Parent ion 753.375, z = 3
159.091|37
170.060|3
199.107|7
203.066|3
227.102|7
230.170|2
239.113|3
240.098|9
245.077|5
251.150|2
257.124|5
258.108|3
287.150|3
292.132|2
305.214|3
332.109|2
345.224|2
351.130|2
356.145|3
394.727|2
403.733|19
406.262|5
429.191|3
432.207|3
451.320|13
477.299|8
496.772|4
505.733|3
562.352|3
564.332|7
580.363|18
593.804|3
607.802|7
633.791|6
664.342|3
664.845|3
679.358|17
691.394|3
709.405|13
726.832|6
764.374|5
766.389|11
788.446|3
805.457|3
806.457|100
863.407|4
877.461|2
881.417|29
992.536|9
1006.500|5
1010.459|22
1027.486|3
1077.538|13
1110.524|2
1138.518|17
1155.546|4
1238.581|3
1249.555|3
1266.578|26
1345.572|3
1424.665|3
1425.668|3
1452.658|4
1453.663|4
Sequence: (+304.21)-TASDSDEQQWPEEK(+304.21) (0.99)
Modifications: a TMTpro tag on the N-terminus and a TMTpro tag on K14
Backbone bonds with an ion: 13 of 13
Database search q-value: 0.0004
From protein: Sister chromatid cohesion protein PDS5 homolog B (Pds5b, Q4VA53)
Location: 1253-1266
Taxon: Mus musculus
Observed mass: 2257.103 Da
Residues whose order the peaks leave open: none
Labelled peaks: 451.320 [y1+]; 580.363 [y2+]; 709.405 [y3+]; 806.457 [y4+]; 403.733 [y4++]; 992.536 [y5+]; 496.772 [y5++]; 406.262 [b1+]; 477.299 [b2+]; 564.332 [b3+]; 679.358 [b4+]; 766.389 [b5+]; 881.417 [b6+]; 1010.459 [b7+]; 1138.518 [b8+]; 1266.578 [b9+]; 1452.658 [b10+]; 562.352 [y2-H2O+]; 691.394 [y3-H2O+]; 788.446 [y4-H2O+]; 394.727 [y4-H2O++]; 863.407 [b6-H2O+]; 1249.555 [b9-NH3+]; 1110.524 [a8+]; 1238.581 [a9+]; 1424.665 [a10+]; 199.107 [internal-PE-CO]; 203.066 [internal-SD]; 227.102 [internal-PE]; 240.098 [internal-EQ-H2O]; 245.077 [internal-DE]; 257.124 [internal-QQ]; 258.108 [internal-EQ]; 332.109 [internal-SDE]; 356.145 [internal-PEE]; 159.091 [immonium W]; 305.214 [intact tag]; 1425.668 [a10+ isotope]; 1453.663 [b10+ isotope]

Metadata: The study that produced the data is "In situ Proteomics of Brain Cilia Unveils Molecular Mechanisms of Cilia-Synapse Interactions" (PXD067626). The sample was obtained from Mus musculus. Sample conditions: extract: streptavidin-enriched biotinylated proteins; fraction: fraction 1. The protein sample was treated with trypsin for digestion. Fragmentation was done with HCD.